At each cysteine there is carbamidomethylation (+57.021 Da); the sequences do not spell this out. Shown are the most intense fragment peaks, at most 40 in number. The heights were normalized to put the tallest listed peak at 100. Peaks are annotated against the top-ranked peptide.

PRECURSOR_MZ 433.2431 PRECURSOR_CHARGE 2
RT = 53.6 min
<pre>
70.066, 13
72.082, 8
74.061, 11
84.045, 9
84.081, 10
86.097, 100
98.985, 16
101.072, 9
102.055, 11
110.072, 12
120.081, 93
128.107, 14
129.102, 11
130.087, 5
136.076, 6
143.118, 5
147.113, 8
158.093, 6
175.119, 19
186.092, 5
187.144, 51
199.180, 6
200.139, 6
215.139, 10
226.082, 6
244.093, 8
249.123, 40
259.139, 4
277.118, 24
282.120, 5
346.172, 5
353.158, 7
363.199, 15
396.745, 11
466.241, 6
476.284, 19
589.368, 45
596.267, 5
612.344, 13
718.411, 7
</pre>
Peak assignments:
175.119: y1
363.199: y3
476.284: y4
589.368: y5
718.411: y6
277.118: b2
158.093: y1-NH3
259.139: y2-NH3
346.172: y3-NH3
249.123: a2
74.061: T immonium
84.045: E-H2O immonium
86.097: L/I immonium
102.055: E immonium
120.081: F immonium
Candidates, best first:
1) FELLSTR: 99%
Mods: none
Calculated monoisotopic mass: 864.4705 Da
Error: +1.3 ppm
Share of listed intensity explained: 62%
Order not shown by the fragments: S5-T6

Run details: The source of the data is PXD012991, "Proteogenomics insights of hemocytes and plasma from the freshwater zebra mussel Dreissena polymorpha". Sample species: Dreissena polymorpha. Proteogenomic study of zebra mussel hemolymph combining RNA-seq-derived protein databases with shotgun proteomics to discover immune proteins in hemocytes and plasma. Four hemolymph-derived protein samples were analysed. The protease used was trypsin. Instrument for these spectra: Q Exactive.